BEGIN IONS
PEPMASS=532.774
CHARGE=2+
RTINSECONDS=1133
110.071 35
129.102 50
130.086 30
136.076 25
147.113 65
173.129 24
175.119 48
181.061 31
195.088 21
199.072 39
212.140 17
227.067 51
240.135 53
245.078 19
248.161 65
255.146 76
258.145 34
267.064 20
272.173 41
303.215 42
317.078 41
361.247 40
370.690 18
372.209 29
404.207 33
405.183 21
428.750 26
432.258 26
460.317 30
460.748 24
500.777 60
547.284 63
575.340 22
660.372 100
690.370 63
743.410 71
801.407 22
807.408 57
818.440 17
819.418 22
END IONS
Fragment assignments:
- 175.119: y_1
- 303.215: y_2
- 432.258: y_3
- 547.284: y_4
- 660.372: y_5
- 807.408: y_6
- 404.207: y_6++
- 460.748: y_7++
- 258.145: b_3
- 405.183: b_4
- 743.410: y_6-CH4SO
- 372.209: y_6-CH4SO++
- 428.750: y_7-CH4SO++
- 240.135: b_3-H2O
- 500.777: parent-CH4SO++
Shortlist: {"GSLM[Oxidation]IDEKR": "confident"}
PTMs: oxidation on M4
Chemical formula: C43H77N13O16S
Monoisotopic mass: 1063.5332 Da
Cleavages seen: 7 of 8
Stretches of unproven order: G1-S2

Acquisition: Source species: Drosophila melanogaster. The proteins underwent trypsin digestion.